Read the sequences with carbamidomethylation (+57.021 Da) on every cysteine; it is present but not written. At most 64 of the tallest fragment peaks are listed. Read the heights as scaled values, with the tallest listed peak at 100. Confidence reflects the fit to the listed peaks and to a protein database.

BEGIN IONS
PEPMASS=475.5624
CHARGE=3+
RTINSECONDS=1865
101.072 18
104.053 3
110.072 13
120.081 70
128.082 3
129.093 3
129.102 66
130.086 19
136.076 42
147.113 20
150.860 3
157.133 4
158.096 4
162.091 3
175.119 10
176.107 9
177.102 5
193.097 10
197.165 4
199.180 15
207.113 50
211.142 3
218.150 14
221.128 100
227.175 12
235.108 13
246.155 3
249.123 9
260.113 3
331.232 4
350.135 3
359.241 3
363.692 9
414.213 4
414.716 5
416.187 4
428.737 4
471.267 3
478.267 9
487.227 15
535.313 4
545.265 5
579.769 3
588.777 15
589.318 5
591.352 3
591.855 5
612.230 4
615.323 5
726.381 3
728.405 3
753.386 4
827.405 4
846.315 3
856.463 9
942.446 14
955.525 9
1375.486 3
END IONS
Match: TFSFDTHEELAK
Conf.: confident, 99%
Competing matches: none close
Modifications: none | Calculated mass: 1423.6620 Da | Precursor error: +2.4 ppm | Backbone bonds with an ion: 9 of 11 | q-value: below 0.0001 | Protein's organism: Caulobacter vibrioides | Order taken from the database: T1-F2
Fragment annotation:
mz,ion
147.113,y1
218.150,y2
331.232,y3
589.318,y5
726.381,y6
363.692,y6^2+
414.213,y7^2+
942.446,y8
545.265,y9^2+
588.777,y10^2+
249.123,b2
129.102,y1-18
130.086,y1-17
579.769,y10-18^2+
221.128,a2
207.113,internal-FS-28
235.108,internal-FS
350.135,internal-SFD
110.072,imm H
120.081,imm F
414.716,y7^2+ isotope

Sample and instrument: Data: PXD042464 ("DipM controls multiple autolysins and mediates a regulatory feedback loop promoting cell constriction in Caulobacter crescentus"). Biological source: Caulobacter vibrioides. Sample conditions: strain: NA1000 derivative; material: cells; extract: anti-FLAG co-immunoprecipitation after formaldehyde crosslinking. Proteolysis was carried out with trypsin. These are HCD spectra acquired on Q Exactive Plus.